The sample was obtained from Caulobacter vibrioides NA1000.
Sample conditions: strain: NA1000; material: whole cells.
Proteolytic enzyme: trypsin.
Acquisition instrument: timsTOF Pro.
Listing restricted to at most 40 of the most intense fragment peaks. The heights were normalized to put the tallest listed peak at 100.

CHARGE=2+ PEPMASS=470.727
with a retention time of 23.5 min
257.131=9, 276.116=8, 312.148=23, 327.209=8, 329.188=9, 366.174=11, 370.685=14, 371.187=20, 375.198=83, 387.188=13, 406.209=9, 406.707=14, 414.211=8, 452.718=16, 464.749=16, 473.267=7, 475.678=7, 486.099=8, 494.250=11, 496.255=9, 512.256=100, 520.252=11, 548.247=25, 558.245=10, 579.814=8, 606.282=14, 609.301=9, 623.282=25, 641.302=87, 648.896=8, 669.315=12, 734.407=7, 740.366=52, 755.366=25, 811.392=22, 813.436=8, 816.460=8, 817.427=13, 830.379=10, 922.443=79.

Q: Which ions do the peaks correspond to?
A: 312.148 [y5-H2O^2+], 366.174 [VEH internal], 370.685 [y6^2+], 375.198 [y3], 406.209 [y7^2+], 494.250 [y4-H2O], 512.256 [y4], 548.247 [b5-H2O], 623.282 [y5-H2O], 641.302 [y5], 740.366 [y6], 811.392 [y7]

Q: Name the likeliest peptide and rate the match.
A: EAVEHAER
Estimated confidence: 99%

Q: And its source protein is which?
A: DUF883 domain-containing protein (CCNA_03674, A0A0H3CC69), residues 20 to 27.

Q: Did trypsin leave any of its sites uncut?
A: It has none.

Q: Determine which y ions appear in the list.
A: y3, y4, y5, y6 and y7.

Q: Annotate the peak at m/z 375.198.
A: That peak, m/z 375.198, is y3: the last 3 residues (AER), charge 1+.